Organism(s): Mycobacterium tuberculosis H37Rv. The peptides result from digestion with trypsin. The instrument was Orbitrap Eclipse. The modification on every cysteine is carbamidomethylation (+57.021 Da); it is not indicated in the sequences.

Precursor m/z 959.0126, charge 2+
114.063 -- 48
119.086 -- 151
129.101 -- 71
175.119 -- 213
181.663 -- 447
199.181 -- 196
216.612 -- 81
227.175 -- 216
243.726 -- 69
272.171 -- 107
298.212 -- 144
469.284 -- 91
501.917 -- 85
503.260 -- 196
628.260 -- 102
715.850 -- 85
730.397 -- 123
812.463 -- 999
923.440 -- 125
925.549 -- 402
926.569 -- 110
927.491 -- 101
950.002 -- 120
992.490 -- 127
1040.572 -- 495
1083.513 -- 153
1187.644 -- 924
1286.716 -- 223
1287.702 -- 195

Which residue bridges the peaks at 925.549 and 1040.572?
gap=115.023; residue=aspartate (D); residue mass=115.027

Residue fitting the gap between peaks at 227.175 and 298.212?
Difference 71.037, in line with alanine (A) (residue mass 71.037).

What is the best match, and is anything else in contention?
1. LLAADM[+15.9949]VFDLPVIGEAAR: 99%

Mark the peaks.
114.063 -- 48 [unassigned]
119.086 -- 151 [unassigned]
129.101 -- 71 [unassigned]
175.119 -- 213 [y1]
181.663 -- 447 [unassigned]
199.181 -- 196 [a2]
216.612 -- 81 [unassigned]
227.175 -- 216 [b2]
243.726 -- 69 [unassigned]
272.171 -- 107 [unassigned]
298.212 -- 144 [b3]
469.284 -- 91 [unassigned]
501.917 -- 85 [unassigned]
503.260 -- 196 [y5]
628.260 -- 102 [unassigned]
715.850 -- 85 [unassigned]
730.397 -- 123 [unassigned]
812.463 -- 999 [y8]
923.440 -- 125 [unassigned]
925.549 -- 402 [y9]
926.569 -- 110 [unassigned]
927.491 -- 101 [unassigned]
950.002 -- 120 [precursor-H2O^2]
992.490 -- 127 [unassigned]
1040.572 -- 495 [y10]
1083.513 -- 153 [unassigned]
1187.644 -- 924 [y11]
1286.716 -- 223 [y12]
1287.702 -- 195 [unassigned]

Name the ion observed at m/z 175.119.
The ion y1 accounts for m/z 175.119: the last residue (R), charge 1+.

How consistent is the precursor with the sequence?
m/z (calc) = 959.0111; error = +1.5 ppm.

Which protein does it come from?
Uncharacterized protein Rv0502 (Rv0502, P9WKT1), residues 177 to 194.

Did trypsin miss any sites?
No, none.